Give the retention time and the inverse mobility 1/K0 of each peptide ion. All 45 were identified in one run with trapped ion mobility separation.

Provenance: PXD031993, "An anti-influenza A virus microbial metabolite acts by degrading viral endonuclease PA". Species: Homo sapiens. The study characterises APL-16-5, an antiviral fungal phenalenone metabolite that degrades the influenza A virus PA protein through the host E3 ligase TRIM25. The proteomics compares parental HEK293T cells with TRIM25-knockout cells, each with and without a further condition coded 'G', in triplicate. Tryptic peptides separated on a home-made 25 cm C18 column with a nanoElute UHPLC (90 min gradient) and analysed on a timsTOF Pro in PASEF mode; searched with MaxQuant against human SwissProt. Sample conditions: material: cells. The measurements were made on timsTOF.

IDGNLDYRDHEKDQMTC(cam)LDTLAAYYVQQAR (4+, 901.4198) RT 69.2 min; 1/K0 = 0.959
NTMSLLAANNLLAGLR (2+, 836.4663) RT 82.2 min; 1/K0 = 1.155
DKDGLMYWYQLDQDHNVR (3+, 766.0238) RT 57.4 min; 1/K0 = 0.963
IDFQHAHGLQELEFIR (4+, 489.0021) RT 60.6 min; 1/K0 = 0.802
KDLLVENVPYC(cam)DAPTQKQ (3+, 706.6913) RT 41.2 min; 1/K0 = 0.895
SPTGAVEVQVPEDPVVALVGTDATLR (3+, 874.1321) RT 81.7 min; 1/K0 = 1.127
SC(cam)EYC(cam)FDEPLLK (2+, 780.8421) RT 56.2 min; 1/K0 = 1.044
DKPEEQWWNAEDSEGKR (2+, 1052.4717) RT 30.5 min; 1/K0 = 1.159
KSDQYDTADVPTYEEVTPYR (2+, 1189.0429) RT 43.1 min; 1/K0 = 1.298
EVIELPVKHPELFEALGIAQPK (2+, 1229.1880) RT 75.3 min; 1/K0 = 1.331
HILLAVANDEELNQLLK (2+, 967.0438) RT 72.5 min; 1/K0 = 1.196
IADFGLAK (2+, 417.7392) RT 37.8 min; 1/K0 = 0.782
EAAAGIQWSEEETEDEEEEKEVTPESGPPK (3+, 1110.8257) RT 43.6 min; 1/K0 = 1.195
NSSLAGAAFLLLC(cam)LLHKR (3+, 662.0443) RT 87.3 min; 1/K0 = 0.942
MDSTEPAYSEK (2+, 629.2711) RT 12.2 min; 1/K0 = 0.919
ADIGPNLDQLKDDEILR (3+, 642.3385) RT 59.1 min; 1/K0 = 0.880
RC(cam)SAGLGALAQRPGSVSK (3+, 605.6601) RT 20.5 min; 1/K0 = 0.928
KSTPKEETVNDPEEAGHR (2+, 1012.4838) RT 7.3 min; 1/K0 = 1.142
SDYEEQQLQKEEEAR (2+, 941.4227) RT 19.4 min; 1/K0 = 1.151
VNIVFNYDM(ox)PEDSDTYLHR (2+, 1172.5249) RT 56.2 min; 1/K0 = 1.273
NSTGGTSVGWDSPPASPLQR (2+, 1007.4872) RT 46.5 min; 1/K0 = 1.152
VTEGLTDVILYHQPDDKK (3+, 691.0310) RT 46.1 min; 1/K0 = 0.953
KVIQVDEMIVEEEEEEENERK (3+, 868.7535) RT 47.8 min; 1/K0 = 1.091
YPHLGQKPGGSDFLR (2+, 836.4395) RT 32.2 min; 1/K0 = 1.076
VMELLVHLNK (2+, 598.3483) RT 49.8 min; 1/K0 = 0.957
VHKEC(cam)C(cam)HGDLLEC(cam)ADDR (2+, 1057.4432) RT 12.9 min; 1/K0 = 1.187
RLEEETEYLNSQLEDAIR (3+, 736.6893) RT 58.6 min; 1/K0 = 0.914
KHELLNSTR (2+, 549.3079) RT 7.3 min; 1/K0 = 0.887
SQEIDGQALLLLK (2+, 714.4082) RT 66.2 min; 1/K0 = 1.018
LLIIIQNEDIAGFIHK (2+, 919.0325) RT 77.6 min; 1/K0 = 1.208
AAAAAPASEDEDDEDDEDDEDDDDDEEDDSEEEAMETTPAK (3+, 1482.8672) RT 32.2 min; 1/K0 = 1.177
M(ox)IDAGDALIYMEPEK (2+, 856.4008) RT 62.4 min; 1/K0 = 1.082
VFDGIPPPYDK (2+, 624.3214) RT 45.9 min; 1/K0 = 0.931
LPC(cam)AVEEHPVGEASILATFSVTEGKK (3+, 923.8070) RT 63.3 min; 1/K0 = 1.159
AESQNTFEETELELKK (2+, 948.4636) RT 37.0 min; 1/K0 = 1.174
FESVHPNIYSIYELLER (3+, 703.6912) RT 82.1 min; 1/K0 = 0.897
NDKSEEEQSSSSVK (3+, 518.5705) RT 6.6 min; 1/K0 = 0.803
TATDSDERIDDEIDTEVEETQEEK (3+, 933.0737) RT 45.1 min; 1/K0 = 0.995
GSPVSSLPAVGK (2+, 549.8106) RT 34.1 min; 1/K0 = 0.865
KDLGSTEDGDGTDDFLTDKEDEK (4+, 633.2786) RT 29.2 min; 1/K0 = 0.907
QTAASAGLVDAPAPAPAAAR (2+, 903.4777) RT 35.7 min; 1/K0 = 1.115
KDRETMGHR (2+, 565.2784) RT 1.6 min; 1/K0 = 0.854
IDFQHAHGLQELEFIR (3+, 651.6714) RT 60.6 min; 1/K0 = 0.880
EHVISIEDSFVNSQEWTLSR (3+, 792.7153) RT 69.3 min; 1/K0 = 0.940
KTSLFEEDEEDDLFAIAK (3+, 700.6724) RT 67.6 min; 1/K0 = 0.952